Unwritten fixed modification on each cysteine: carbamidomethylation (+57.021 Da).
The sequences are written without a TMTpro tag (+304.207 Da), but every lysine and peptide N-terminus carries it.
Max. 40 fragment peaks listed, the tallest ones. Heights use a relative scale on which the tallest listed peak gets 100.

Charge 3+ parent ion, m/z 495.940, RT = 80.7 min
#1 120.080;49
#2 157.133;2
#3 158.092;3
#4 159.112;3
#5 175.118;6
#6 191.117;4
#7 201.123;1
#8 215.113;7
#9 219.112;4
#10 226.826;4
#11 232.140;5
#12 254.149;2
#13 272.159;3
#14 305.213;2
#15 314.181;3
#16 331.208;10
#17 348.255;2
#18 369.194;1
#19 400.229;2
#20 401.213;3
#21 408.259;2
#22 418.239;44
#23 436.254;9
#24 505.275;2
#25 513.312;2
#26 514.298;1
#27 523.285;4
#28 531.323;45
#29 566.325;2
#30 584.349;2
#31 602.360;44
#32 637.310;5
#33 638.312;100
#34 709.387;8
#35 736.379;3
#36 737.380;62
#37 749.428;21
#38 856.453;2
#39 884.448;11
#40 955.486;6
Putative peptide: MSDVFALSVGR, probability 0.99
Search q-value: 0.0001
Protein: Porin (Bd0459, Q6MQK7)
Organism: Bdellovibrio bacteriovorus
Order not shown by the fragments: none
Explained peaks:
  120.080 imm. F
  158.092 y1-NH3
  175.118 y1
  191.117 FA-CO internal
  201.123 LS internal
  215.113 y2-NH3
  219.112 FA internal
  232.140 y2
  254.149 ALS-H2O internal
  272.159 ALS internal
  305.213 cleaved tag
  314.181 y3-NH3
  331.208 y3
  400.229 y4-H2O
  401.213 y4-NH3
  408.259 a1
  418.239 y4
  436.254 b1
  505.275 b2-H2O
  513.312 y5-H2O
  514.298 y5-NH3
  523.285 b2
  531.323 y5
  584.349 y6-H2O
  602.360 y6
  638.312 b3
  709.387 a4
  737.380 b4
  749.428 y7
  856.453 a5
  884.448 b5
  955.486 b6

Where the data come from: Sample species: Bdellovibrio bacteriovorus HD100. Conditions of this sample: strain: HD100 and K-12 MG1655; material: cell pellet; genotype: wild type; medium: Ca/HEPES buffer. The digest was prepared with trypsin. The experiment used Orbitrap Fusion Lumos as its mass spectrometer.